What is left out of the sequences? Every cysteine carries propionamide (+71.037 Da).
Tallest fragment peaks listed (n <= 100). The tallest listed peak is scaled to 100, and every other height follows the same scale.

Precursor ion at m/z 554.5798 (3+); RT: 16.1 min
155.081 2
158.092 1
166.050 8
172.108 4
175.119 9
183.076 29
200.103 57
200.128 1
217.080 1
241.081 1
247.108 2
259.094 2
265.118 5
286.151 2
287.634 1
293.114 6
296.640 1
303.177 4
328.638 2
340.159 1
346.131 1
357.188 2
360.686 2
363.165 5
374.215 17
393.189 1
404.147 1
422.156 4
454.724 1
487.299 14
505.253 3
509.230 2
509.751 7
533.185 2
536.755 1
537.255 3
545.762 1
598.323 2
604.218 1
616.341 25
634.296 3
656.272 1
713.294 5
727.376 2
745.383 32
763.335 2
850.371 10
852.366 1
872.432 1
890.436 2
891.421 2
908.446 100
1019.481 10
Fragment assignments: 175.119 -> y1; 374.215 -> y3; 505.253 -> y4; 634.296 -> y5; 763.335 -> y6; 850.371 -> y7; 509.230 -> b4; 656.272 -> b5; 328.638 -> b5++; 713.294 -> b6; 158.092 -> y1-NH3; 357.188 -> y3-NH3
Potential peptides:
1. HLEEM(+15.99)GVSEEMQAR | 85%
Formula: C66H108N20O26S2 | Backbone bonds with an ion: 9 of 13 | Measured neutral mass: 1660.718 Da | Order taken from the database: H1-E4, Q12-A13
Probable co-eluting peptide: AQYEEIAQR [z=2] - 200.103 -> b2; 303.177 -> y2; 363.165 -> b3; 487.299 -> y4; 616.341 -> y5; 745.383 -> y6; 908.446 -> y7

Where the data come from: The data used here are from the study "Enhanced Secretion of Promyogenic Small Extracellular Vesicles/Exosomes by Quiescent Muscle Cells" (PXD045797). Organism: Mus musculus. The study asks how small extracellular vesicles (exosomes) secreted by C2C12 muscle cells differ between cell states: proliferating myoblasts, quiescent (G0) myoblasts and differentiated myotubes. Exosomes were purified by ultracentrifugation and profiled by LC-MS/MS proteomics. Experimental condition: strain: C2C12A2 myoblast subclone; material: small extracellular vesicles (exosomes) from culture supernatant; extract: ultracentrifugation exosome pellet, SDS-PAGE in-gel trypsin digest. Enzyme: trypsin. Spectra from Orbitrap Exploris 240, fragmentation method HCD.